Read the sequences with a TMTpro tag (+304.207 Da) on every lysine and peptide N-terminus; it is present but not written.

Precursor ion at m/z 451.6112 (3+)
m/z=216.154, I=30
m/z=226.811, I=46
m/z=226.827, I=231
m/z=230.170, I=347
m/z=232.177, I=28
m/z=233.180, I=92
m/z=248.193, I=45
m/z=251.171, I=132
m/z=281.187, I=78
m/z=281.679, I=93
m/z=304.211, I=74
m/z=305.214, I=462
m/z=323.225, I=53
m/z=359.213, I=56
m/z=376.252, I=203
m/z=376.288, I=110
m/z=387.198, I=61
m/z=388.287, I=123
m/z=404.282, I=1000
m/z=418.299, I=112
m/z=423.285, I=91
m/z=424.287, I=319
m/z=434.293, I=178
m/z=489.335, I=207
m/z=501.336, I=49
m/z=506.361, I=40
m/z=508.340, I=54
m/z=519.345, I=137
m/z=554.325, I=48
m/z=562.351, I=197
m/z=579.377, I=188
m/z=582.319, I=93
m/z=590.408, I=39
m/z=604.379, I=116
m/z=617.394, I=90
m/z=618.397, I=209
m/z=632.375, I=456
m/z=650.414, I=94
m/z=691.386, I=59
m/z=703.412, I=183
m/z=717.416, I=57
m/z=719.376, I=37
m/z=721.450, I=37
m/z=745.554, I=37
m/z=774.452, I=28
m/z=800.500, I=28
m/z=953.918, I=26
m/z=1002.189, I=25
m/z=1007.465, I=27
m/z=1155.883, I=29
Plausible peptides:
  VPMAAQK 0.98
Mods: only the fixed ones
Formula: C48[13C]14H107N11[15N]4O15S
Precursor error: -1.9 ppm
Matched intensity: 49%
Cleavages seen: 5 of 6
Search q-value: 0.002
Observed mass: 1351.812 Da
Residues the ladder does not order: Q6-K7
Annotation: y2 = 579.377; y3 = 650.414; y4 = 721.450; b1 = 404.282; b2 = 501.336; b3 = 632.375; b4 = 703.412; b5 = 774.452; y1-NH3 = 434.293; y2-NH3 = 562.351; y2-NH3++ = 281.679; a1 = 376.288; a3 = 604.379; cleaved tag = 305.214

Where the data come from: Source organism: Bdellovibrio bacteriovorus HD100. Experimental condition: strain: HD100 and K-12 MG1655; material: cell pellet; genotype: wild type; medium: Ca/HEPES buffer. The proteins had been digested by trypsin. MS instrument: Orbitrap Fusion Lumos.